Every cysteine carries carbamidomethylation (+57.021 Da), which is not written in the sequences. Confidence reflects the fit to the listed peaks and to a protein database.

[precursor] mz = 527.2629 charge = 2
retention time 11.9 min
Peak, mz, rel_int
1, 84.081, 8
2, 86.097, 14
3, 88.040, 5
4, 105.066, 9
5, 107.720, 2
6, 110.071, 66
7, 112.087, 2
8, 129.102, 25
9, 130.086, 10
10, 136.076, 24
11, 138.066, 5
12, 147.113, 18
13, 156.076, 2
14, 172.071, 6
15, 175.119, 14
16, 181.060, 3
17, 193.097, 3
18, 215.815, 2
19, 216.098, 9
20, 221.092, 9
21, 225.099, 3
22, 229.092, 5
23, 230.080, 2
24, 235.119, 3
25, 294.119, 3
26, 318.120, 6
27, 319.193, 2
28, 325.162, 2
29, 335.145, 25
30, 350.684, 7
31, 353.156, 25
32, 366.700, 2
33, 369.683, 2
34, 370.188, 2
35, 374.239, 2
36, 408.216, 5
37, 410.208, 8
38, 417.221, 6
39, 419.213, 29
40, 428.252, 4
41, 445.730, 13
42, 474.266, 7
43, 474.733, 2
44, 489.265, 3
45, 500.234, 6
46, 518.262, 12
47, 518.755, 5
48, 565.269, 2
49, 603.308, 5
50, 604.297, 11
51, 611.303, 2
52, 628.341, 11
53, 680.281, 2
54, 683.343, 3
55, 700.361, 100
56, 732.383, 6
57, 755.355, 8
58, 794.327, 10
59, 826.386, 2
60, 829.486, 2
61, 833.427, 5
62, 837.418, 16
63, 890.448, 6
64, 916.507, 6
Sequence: YGTKDDNIK
Reliability: 0.99
Elemental formula: C45H72N12O17
Calculated mass: 1052.5138 Da
Share of listed intensity explained: 33%
Backbone bonds with an ion: 8 of 8
Protein: Heat shock protein 83 (100114164, A0A7M7G1R4)
Protein's organism: Nasonia vitripennis
Order taken from the database: none
Fragment annotation:
84.081: imm. K-NH3
86.097: imm. L/I
88.040: imm. D
129.102: y1-H2O
130.086: y1-NH3
136.076: imm. Y
147.113: y1
193.097: a2
221.092: b2
366.700: y6++
374.239: y3
408.216: y7-H2O++
417.221: y7++
445.730: y8++
489.265: y4
518.262: precursor-H2O++
518.755: precursor-NH3++
565.269: b5
604.297: y5
680.281: b6
732.383: y6
794.327: b7
833.427: y7
890.448: y8

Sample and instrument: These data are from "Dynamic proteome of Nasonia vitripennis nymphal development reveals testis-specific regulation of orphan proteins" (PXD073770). Origin (species): Nasonia vitripennis. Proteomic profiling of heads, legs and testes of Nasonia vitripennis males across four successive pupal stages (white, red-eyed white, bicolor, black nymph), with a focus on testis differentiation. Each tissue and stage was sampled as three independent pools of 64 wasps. Peptides were produced with trypsin as the protease. The mass spectrometer used for acquisition was Q Exactive HF.